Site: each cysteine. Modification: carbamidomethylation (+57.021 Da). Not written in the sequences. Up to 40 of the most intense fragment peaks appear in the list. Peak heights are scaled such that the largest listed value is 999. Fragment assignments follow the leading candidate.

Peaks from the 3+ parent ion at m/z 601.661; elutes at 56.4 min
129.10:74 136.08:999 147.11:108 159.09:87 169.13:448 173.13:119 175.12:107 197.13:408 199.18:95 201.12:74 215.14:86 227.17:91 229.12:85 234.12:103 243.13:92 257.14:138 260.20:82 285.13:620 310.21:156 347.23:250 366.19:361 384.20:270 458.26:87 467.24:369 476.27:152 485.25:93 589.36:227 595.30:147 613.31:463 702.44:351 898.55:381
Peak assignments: 147.11 = y1 +K, 260.20 = y2 +L, 347.23 = y3 +S, 476.27 = y4 +E, 589.36 = y5 +I, 702.44 = y6 +L, 898.55 = y8 +PV, 285.13 = b2 +HF, 384.20 = b3 +V, 485.25 = b4 +T, 243.13 = b4^2+, 613.31 = b5 +Q, 129.10 = y1-18, 458.26 = y4-18, 366.19 = b3-18, 467.24 = b4-18, 234.12 = b4-18^2+, 595.30 = b5-18, 257.14 = a2, 169.13 = internal-PV-28, 173.13 = internal-VT-28, 197.13 = internal-PV, 199.18 = internal-LI-28, 201.12 = internal-VT, 227.17 = internal-LI, 310.21 = internal-PVL, 136.08 = imm Y
Sequence: HFVTQYEPVLIESLK (confidence 99%)
Mods: none; Chemical formula: C85H131N19O24; Matched intensity: 95%; Cleavages seen: 11 of 14; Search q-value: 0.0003; Species: Homo sapiens; Precursor neutral mass: 1801.961 Da; Order not fixed by the main ion series: H1-F2, Y6-E7, P8-V9

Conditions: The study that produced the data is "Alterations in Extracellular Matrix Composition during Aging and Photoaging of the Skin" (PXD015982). Sample organism: Homo sapiens. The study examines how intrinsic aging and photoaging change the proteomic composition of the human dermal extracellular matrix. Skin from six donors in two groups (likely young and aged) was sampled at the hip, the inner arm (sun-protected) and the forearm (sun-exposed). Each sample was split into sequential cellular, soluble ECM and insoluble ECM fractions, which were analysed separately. Sample conditions: material: skin, inner arm (sun-protected). Digestion of the proteins employed trypsin. The peptides were measured on LTQ Orbitrap Velos.